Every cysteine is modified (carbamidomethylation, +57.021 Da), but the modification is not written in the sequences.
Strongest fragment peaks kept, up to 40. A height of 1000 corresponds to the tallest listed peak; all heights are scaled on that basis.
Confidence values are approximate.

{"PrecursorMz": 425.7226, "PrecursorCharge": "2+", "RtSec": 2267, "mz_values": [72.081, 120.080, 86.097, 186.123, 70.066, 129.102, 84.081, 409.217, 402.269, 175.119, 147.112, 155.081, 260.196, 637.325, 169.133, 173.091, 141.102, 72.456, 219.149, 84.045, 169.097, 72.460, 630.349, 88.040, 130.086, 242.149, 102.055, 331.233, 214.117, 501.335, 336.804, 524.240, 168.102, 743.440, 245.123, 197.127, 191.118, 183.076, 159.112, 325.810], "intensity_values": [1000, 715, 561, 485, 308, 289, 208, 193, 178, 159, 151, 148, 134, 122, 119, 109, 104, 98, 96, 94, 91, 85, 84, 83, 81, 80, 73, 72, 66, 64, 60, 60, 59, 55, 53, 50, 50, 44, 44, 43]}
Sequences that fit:
1. NVIDFSR | 0.95
Calculated mass: 849.4345 Da; Precursor mass error: -4.5 ppm; Intensity explained: 53%; Source protein: Penicillin-binding protein 1A (mrcA, A0A0K2GID9); Precursor neutral mass: 849.431 Da; Order taken from the database: N1-V2, F5-S6
Interpreted peaks: y1 +R = 175.119 | y3 +FS = 409.217 | y4 +D = 524.240 | y5 +I = 637.325 | b2 +NV = 214.117 | y2-NH3 = 245.123 | a2 = 186.123 | imm(V) = 72.081 | imm(L/I) = 86.097 | imm(D) = 88.040 | imm(F) = 120.080

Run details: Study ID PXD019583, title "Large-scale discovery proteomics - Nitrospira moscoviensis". Material from Nitrospira moscoviensis was analysed. Sample conditions: run type: fraction series; strain: M-1; genome: NZ_CP011801.1; material: cells; medium: NOB mineral salts medium with nitrite; setting: membrane bioreactor, steady state; extract: soluble protein fraction, high pH reversed-phase fractionated; fraction: high pH fraction 8. Digest: trypsin. Spectra were acquired on Q Exactive.